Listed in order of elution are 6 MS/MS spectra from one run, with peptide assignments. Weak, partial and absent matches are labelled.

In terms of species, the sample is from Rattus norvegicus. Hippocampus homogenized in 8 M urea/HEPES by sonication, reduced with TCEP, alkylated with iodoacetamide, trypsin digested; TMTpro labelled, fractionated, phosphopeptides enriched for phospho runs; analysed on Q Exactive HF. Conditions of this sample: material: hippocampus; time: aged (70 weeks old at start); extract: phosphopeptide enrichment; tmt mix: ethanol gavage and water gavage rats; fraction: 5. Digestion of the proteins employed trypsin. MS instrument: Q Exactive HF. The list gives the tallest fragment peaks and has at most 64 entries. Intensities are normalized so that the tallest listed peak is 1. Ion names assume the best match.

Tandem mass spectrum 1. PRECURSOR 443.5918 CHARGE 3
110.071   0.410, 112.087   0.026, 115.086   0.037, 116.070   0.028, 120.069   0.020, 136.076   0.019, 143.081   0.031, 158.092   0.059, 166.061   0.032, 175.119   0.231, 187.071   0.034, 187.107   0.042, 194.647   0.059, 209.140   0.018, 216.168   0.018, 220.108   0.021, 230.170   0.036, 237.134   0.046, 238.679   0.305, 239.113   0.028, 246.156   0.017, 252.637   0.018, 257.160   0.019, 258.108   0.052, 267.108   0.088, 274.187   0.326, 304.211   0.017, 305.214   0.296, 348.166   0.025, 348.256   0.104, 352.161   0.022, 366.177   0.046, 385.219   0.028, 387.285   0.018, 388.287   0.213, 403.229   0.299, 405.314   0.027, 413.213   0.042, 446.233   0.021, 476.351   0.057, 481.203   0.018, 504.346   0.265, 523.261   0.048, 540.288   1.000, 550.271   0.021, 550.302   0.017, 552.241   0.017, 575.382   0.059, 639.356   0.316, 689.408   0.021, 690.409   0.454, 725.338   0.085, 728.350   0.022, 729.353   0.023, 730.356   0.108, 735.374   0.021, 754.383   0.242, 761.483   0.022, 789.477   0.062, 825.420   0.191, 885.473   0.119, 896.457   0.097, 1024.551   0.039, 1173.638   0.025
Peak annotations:
* 175.119 = y1 +R
* 274.187 = y2 +V
* 403.229 = y3 +E
* 540.288 = y4 +H
* 639.356 = y5 +V
* 754.383 = y6 +D
* 825.420 = y7 +A
* 413.213 = y7^2
* 896.457 = y8 +A
* 504.346 = b2 +K[TMTpro]A
* 575.382 = b3 +A
* 690.409 = b4 +D
* 789.477 = b5 +V
* 158.092 = y1-17
* 257.160 = y2-17
* 385.219 = y3-18
* 523.261 = y4-17
* 405.314 = a1
* 476.351 = a2
* 761.483 = a5
* 115.086 = int. AA-28
* 143.081 = int. AA
* 187.071 = int. AD
* 209.140 = int. VH-28
* 237.134 = int. VH
* 239.113 = int. HE-28
* 258.108 = int. AAD
* 267.108 = int. HE
* 348.166 = int. VHE-18
* 352.161 = int. DVH
* 366.177 = int. VHE
* 481.203 = int. DVHE
* 110.071 = imm. H
* 112.087 = imm. R-17
* 305.214 = whole tag
Sequence: K[TMTpro]AADVHEVR
Estimated confidence: more likely than not, 75%
Lower-ranked matches: [TMTpro]-KAADVHEVR (less likely, 20%)
Neutral mass: 1327.754 Da

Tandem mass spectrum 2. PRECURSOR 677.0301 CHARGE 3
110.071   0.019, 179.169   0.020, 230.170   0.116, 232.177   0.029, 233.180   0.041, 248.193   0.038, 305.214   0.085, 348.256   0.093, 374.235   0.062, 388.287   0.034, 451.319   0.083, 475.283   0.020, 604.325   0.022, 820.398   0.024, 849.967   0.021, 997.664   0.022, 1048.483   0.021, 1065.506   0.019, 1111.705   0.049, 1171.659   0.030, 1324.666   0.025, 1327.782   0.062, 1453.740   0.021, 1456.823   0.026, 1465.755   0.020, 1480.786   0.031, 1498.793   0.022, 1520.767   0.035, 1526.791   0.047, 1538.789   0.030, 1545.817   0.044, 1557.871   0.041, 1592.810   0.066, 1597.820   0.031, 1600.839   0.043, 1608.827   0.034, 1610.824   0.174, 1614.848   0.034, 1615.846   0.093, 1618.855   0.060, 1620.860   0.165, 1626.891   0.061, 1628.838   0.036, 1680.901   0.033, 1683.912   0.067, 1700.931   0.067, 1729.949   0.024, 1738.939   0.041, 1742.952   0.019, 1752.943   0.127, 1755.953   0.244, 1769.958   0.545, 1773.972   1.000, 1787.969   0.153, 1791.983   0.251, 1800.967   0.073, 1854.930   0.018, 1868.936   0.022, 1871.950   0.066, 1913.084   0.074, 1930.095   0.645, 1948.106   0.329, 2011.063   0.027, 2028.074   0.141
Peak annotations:
* 451.319 = y1 +K[TMTpro]
* 997.664 = y3 +NK[TMTpro]
* 1111.705 = y4 +N
* 1327.782 = y6 +SE
* 1456.823 = y7 +E
* 1557.871 = y8 +T
* 475.283 = b2-98
* 604.325 = b3-98
* 820.398 = b5-98
* 1048.483 = b7-98
* 1480.786 = b8-98
* 305.214 = whole tag
Sequence: [TMTpro]-S[Phospho]TESENNK[TMTpro]K[TMTpro]
Estimated confidence: highly likely, 85%
Lower-ranked matches: none found
Modified residues: a TMTpro tag on the N-terminus, phosphorylation on S1, a TMTpro tag on K8 and a TMTpro tag on K9
Error: -1.3 ppm
Neutral mass: 2028.068 Da

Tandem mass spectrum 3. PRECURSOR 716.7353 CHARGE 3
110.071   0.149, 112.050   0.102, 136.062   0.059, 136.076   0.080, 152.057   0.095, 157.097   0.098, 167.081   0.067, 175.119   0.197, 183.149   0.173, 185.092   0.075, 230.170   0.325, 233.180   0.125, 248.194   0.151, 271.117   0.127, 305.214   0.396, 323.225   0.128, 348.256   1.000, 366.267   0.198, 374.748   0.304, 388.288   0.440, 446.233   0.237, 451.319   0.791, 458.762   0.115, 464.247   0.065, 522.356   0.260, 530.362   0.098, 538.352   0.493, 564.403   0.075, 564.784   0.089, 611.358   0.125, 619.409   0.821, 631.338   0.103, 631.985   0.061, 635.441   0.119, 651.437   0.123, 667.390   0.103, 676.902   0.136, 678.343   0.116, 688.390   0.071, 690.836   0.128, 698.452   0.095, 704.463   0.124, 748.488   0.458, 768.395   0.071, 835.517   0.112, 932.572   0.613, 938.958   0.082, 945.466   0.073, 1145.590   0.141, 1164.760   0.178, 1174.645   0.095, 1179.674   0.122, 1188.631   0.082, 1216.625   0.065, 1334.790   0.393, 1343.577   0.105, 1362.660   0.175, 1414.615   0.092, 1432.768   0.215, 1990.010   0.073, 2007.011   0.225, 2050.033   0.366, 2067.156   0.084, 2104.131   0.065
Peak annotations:
* 451.319 = y1 +K[TMTpro]
* 538.352 = y2 +S
* 651.437 = y3 +L
* 748.488 = y4 +P
* 374.748 = y4^2
* 835.517 = y5 +S
* 932.572 = y6 +P
* 530.362 = b2 +K[TMTpro]P
* 1145.590 = b9
* 1216.625 = b10 +A
* 464.247 = b6-17^2
* 564.784 = b9-17^2
* 1188.631 = a10
* 305.214 = whole tag
Sequence: K[TMTpro]PGNNEGSGAPSPLSK[TMTpro]
Estimated confidence: highly likely, 95%
Lower-ranked matches: none found
Modified residues: a TMTpro tag on K1 and a TMTpro tag on K16
Error: +0.4 ppm
Species: Rattus norvegicus
Neutral mass: 2147.184 Da

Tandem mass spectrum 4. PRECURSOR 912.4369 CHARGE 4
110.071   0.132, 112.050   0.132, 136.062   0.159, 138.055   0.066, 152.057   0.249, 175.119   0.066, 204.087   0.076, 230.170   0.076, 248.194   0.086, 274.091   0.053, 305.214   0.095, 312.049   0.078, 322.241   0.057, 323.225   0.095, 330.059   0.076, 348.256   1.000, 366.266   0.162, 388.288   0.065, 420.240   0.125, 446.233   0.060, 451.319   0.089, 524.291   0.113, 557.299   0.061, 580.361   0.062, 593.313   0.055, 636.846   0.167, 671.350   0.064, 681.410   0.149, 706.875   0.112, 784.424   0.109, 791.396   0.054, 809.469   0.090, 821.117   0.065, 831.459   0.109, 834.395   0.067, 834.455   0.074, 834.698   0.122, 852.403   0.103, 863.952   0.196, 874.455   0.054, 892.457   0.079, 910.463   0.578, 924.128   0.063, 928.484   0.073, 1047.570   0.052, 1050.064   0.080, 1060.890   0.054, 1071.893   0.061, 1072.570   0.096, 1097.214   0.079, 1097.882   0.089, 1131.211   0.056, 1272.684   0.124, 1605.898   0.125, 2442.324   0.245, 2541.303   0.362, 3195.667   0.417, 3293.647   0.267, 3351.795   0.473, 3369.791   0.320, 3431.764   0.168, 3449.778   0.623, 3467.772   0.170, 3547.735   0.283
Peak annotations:
* 451.319 = y1 +K[TMTpro]
* 580.361 = y2 +E
* 681.410 = y3 +T
* 809.469 = y4 +Q
* 1047.570 = y6 +HT
* 524.291 = y6^2
* 1272.684 = y8 +PQ
* 636.846 = y8^2
* 420.240 = b1 +[TMTpro]-D
* 557.299 = b2 +H
* 784.424 = b4 +NL
* 706.875 = y10-98^2
* 874.455 = y13-98^2
* 2541.303 = y17-98
* 910.463 = b6-98
* 110.071 = imm. H
* 305.214 = whole tag
Sequence: [TMTpro]-DHNLGS[Phospho]PPK[TMTpro]S[Phospho]PTHAS[Phospho]PQHTQTEK[TMTpro]
Estimated confidence: highly likely, 90%
Lower-ranked matches: none found
Modified residues: a TMTpro tag on the N-terminus, phosphorylation on S6, a TMTpro tag on K9, phosphorylation on S10, phosphorylation on S15 and a TMTpro tag on K23
Error: -0.4 ppm
Species: Rattus norvegicus
Neutral mass: 3645.718 Da

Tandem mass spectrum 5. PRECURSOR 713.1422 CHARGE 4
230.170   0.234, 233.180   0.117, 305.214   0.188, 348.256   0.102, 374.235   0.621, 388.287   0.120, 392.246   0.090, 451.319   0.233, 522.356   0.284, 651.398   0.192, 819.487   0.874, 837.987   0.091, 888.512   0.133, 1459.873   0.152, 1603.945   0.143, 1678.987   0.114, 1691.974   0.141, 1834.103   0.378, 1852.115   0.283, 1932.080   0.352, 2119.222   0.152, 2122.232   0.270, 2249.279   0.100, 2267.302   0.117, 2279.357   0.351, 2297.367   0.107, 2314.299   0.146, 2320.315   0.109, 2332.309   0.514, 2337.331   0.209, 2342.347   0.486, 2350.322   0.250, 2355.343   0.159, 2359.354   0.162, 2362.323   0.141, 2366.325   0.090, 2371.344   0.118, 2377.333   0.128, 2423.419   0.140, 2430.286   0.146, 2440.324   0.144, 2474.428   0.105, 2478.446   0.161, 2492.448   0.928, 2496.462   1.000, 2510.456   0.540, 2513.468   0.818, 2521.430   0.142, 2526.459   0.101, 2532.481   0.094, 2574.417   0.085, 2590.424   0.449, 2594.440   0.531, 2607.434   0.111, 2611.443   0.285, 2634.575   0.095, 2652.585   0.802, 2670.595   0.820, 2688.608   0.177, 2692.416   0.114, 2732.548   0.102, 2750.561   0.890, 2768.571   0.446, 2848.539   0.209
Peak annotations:
* 451.319 = y1 +K[TMTpro]
* 522.356 = y2 +A
* 651.398 = y3 +E
* 819.487 = y5 +PA
* 888.512 = y6-98
* 2359.354 = y13-17
* 305.214 = whole tag
Sequence: [TMTpro]-S[Phospho]PVK[TMTpro]EEAK[TMTpro]S[Phospho]PAEAK[TMTpro] selected as M+2
Estimated confidence: highly likely, 90%
Lower-ranked matches: none found
Modified residues: a TMTpro tag on the N-terminus, phosphorylation on S1, a TMTpro tag on K4, a TMTpro tag on K8, phosphorylation on S9 and a TMTpro tag on K14
Species: Rattus norvegicus
Neutral mass: 2848.540 Da (M+2 peak)

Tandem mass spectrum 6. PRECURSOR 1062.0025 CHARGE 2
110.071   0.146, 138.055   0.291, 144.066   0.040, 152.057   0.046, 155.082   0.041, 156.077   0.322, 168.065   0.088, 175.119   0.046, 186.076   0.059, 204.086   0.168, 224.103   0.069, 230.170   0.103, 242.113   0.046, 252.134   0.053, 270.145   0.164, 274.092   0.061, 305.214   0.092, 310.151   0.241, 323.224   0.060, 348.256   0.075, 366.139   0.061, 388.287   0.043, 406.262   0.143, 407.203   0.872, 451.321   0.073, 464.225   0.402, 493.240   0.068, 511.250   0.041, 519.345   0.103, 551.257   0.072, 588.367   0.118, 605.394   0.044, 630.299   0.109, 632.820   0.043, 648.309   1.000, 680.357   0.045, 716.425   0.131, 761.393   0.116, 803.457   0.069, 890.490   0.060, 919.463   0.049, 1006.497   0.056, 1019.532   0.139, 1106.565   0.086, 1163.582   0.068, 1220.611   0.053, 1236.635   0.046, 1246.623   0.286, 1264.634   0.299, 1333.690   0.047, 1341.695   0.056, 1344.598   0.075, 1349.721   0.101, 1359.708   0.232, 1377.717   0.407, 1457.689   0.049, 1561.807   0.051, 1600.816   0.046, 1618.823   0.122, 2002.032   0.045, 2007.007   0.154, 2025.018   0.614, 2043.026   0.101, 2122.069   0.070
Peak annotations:
* 156.077 = y1 +H
* 310.151 = y3 +PG
* 407.203 = y4 +P
* 464.225 = y5 +G
* 551.257 = y6 +S
* 648.309 = y7 +P
* 761.393 = y8 +L
* 919.463 = y10 +GT
* 1006.497 = y11 +S
* 406.262 = b1 +[TMTpro]-T
* 519.345 = b2 +L
* 630.299 = y7-18
* 588.367 = b3-98
* 716.425 = b4-98
* 803.457 = b5-98
* 890.490 = b6-98
* 1019.532 = b7-98
* 1106.565 = b8-98
* 1163.582 = b9-98
* 1264.634 = b10-98
* 1344.598 = b10-18
* 1377.717 = b11-98
* 1457.689 = b11-18
* 1561.807 = b13-98
* 1618.823 = b14-98
* 155.082 = int. GP
* 224.103 = int. PSG-18
* 242.113 = int. PSG
* 252.134 = int. GPP
* 493.240 = int. PSGPPG
* 110.071 = imm. H
* 305.214 = whole tag
Sequence: [TMTpro]-TLS[Phospho]QSSESGTLPSGPPGH
Estimated confidence: more likely than not, 65%
Lower-ranked matches: [TMTpro]-TLSQS[Phospho]SESGTLPSGPPGH (less likely, 25%); [TMTpro]-TLSQSS[Phospho]ESGTLPSGPPGH (less likely, 10%)
Species: Rattus norvegicus
Neutral mass: 2121.990 Da